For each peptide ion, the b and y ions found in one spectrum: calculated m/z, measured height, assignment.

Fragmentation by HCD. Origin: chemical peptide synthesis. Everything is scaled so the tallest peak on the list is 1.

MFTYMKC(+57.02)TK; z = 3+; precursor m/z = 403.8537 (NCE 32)
667.327 Th / 1.000 <y5>, 408.191 Th / 0.940 <y3>, 536.286 Th / 0.770 <y4>,
830.390 Th / 0.680 <y6>, 466.222 Th / 0.470 <y7(2+)>, 415.699 Th / 0.430 <y6(2+)>,
147.113 Th / 0.290 <y1>, 931.438 Th / 0.230 <y7>, 248.160 Th / 0.160 <y2>,
539.757 Th / 0.150 <y8(2+)>, 334.167 Th / 0.090 <y5(2+)>, 279.116 Th / 0.060 <b2>,
380.164 Th / 0.030 <b3>, 268.647 Th / 0.020 <y4(2+)>

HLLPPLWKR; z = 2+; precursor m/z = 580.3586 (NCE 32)
796.483 Th / 1.000 <y6>, 251.150 Th / 0.780 <b2>, 909.567 Th / 0.660 <y7>,
364.234 Th / 0.250 <b3>, 1022.651 Th / 0.180 <y8>, 175.119 Th / 0.110 <y1>,
398.745 Th / 0.090 <y6(2+)>, 699.430 Th / 0.060 <y5>, 489.293 Th / 0.010 <y3>

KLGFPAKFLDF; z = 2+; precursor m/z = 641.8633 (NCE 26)
559.324 Th / 1.000 <b10(2+)>, 837.451 Th / 0.520 <y7>, 446.276 Th / 0.390 <b4>,
501.810 Th / 0.280 <b9(2+)>, 1041.540 Th / 0.260 <y9>, 281.113 Th / 0.240 <y2>,
242.186 Th / 0.170 <b2>, 1154.625 Th / 0.170 <y10>, 742.461 Th / 0.140 <b7>,
1002.614 Th / 0.120 <b9>, 166.086 Th / 0.110 <y1>, 889.529 Th / 0.070 <b8>,
394.197 Th / 0.060 <y3>, 614.366 Th / 0.060 <b6>, 669.361 Th / 0.060 <y5>,
299.208 Th / 0.050 <b3>, 445.268 Th / 0.050 <b8(2+)>, 541.266 Th / 0.050 <y4>,
984.519 Th / 0.050 <y8>, 543.329 Th / 0.020 <b5>, 740.398 Th / 0.020 <y6>,
1117.641 Th / 0.020 <b10>, 419.229 Th / 0.010 <y7(2+)>

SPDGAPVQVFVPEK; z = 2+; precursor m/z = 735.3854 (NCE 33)
373.208 Th / 1.000 <y3>, 1042.593 Th / 0.660 <y9>, 428.178 Th / 0.410 <b5>,
357.140 Th / 0.220 <b4>, 300.119 Th / 0.160 <b3>, 472.277 Th / 0.160 <y4>,
185.092 Th / 0.130 <b2>, 619.345 Th / 0.130 <y5>, 147.113 Th / 0.120 <y1>,
521.800 Th / 0.110 <y9(2+)>, 846.472 Th / 0.090 <y7>, 718.413 Th / 0.080 <y6>,
1170.652 Th / 0.080 <y11>, 1285.679 Th / 0.080 <y12>, 276.155 Th / 0.060 <y2>,
691.869 Th / 0.060 <y13(2+)>, 851.426 Th / 0.050 <b9>, 998.494 Th / 0.050 <b10>,
752.357 Th / 0.040 <b8>, 945.540 Th / 0.040 <y8>, 1097.563 Th / 0.040 <b11>,
1113.630 Th / 0.040 <y10>, 624.299 Th / 0.030 <b7>, 473.274 Th / 0.020 <y8(2+)>,
525.230 Th / 0.020 <b6>

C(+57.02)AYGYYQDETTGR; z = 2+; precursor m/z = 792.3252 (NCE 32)
232.075 Th / 1.000 <b2>, 1189.512 Th / 0.970 <y10>, 969.427 Th / 0.850 <y8>,
1352.575 Th / 0.550 <y11>, 395.138 Th / 0.500 <b3>, 806.364 Th / 0.410 <y7>,
563.278 Th / 0.360 <y5>, 678.305 Th / 0.310 <y6>, 1132.491 Th / 0.310 <y9>,
434.236 Th / 0.190 <y4>, 452.160 Th / 0.150 <b4>, 232.140 Th / 0.100 <y2>,
333.188 Th / 0.100 <y3>, 175.119 Th / 0.070 <y1>, 615.223 Th / 0.050 <b5>,
1423.612 Th / 0.050 <y12>, 676.791 Th / 0.030 <y11(2+)>, 566.749 Th / 0.010 <y9(2+)>,
778.286 Th / 0.010 <b6>

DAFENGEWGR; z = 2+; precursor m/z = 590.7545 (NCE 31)
718.327 Th / 1.000 <y6>, 847.369 Th / 0.820 <y7>, 604.284 Th / 0.480 <y5>,
418.220 Th / 0.340 <y3>, 994.438 Th / 0.290 <y8>, 187.071 Th / 0.270 <b2>,
232.140 Th / 0.210 <y2>, 334.140 Th / 0.170 <b3>, 175.119 Th / 0.110 <y1>,
547.262 Th / 0.100 <y4>, 497.723 Th / 0.050 <y8(2+)>, 463.182 Th / 0.040 <b4>,
634.247 Th / 0.010 <b6>

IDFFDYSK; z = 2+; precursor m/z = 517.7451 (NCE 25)
806.372 Th / 1.000 <y6>, 921.399 Th / 0.810 <y7>, 229.118 Th / 0.600 <b2>,
659.304 Th / 0.300 <y5>, 512.235 Th / 0.160 <y4>, 403.690 Th / 0.110 <y6(2+)>,
397.208 Th / 0.090 <y3>, 376.187 Th / 0.060 <b3>, 234.145 Th / 0.050 <y2>,
147.113 Th / 0.020 <y1>

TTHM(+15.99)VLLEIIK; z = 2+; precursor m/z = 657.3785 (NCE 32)
556.331 Th / 1.000 <y9(2+)>, 147.113 Th / 0.700 <y1>, 941.476 Th / 0.500 <b8>,
260.197 Th / 0.420 <y2>, 340.162 Th / 0.280 <b3>, 827.560 Th / 0.280 <y7>,
1054.560 Th / 0.250 <b9>, 974.595 Th / 0.230 <y8>, 471.242 Th / 0.190 <b8(2+)>,
699.349 Th / 0.170 <b6>, 586.265 Th / 0.140 <b5>, 606.855 Th / 0.140 <y10(2+)>,
812.433 Th / 0.140 <b7>, 487.197 Th / 0.130 <b4>, 728.492 Th / 0.130 <y6>,
373.281 Th / 0.110 <y3>, 502.324 Th / 0.110 <y4>, 615.408 Th / 0.070 <y5>,
203.103 Th / 0.060 <b2>, 527.784 Th / 0.060 <b9(2+)>, 1111.654 Th / 0.050 <y9>